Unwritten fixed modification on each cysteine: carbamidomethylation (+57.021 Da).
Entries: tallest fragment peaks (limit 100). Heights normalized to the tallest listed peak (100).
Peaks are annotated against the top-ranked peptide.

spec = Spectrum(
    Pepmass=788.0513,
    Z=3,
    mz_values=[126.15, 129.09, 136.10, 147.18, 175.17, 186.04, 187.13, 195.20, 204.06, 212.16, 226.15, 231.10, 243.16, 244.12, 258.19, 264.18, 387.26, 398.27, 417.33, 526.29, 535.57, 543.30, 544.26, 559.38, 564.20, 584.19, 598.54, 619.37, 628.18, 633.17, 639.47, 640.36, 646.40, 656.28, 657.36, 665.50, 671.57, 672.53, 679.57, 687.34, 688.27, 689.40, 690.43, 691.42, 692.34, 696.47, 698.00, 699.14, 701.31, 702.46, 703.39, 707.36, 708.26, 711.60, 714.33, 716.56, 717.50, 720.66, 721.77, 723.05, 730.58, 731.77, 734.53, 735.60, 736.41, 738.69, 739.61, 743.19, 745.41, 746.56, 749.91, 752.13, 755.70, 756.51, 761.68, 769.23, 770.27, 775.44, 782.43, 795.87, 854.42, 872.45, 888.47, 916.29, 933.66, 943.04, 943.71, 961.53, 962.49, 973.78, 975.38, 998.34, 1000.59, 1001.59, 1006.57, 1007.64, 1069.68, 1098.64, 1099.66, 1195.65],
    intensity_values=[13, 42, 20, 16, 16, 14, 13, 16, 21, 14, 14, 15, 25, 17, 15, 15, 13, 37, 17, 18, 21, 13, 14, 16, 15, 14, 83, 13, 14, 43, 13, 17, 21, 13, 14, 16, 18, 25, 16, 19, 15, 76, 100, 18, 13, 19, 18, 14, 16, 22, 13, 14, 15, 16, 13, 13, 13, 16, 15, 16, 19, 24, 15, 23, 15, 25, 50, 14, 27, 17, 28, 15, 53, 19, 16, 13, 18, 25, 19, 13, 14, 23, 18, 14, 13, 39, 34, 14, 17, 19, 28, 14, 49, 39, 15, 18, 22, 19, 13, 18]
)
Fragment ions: a1 at 129.09 | y1 at 175.17 | b2-H2O at 226.15 | y2-H2O at 258.19 | b7^2+ at 387.26 | b10-H3PO4^2+ at 535.57 | y5 at 559.38 | y11^2+ at 598.54 | b11^2+ or y12-H3PO4^2+ at 633.17 | y6 at 646.40 | b6 at 702.46 | b6 M+1 at 703.39 | prec-H3PO4^3+ at 755.70 | y7 at 775.44 | b8-H2O at 854.42 | b8 at 872.45 | y8 at 888.47 | b9 at 1000.59 | y9 at 1001.59 | y10 at 1098.64 | y10 M+1 at 1099.66 | y11 at 1195.65
Best match: RSDSQQAVKS[Phospho]PPLLESPDATR, firm
Intensity explained: 28% | Organism: Homo sapiens | Residues whose order the peaks leave open: R1-Q6, P17-T20

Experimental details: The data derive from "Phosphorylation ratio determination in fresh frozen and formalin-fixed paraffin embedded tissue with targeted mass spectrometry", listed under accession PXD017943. The sample analysed here came from Homo sapiens. Conditions of this sample: material: fresh frozen brain tissue; clinical group: normal brain. The instrument in this experiment was Orbitrap Fusion Lumos. Low-resolution MS/MS; allow 0.5 m/z on fragment masses.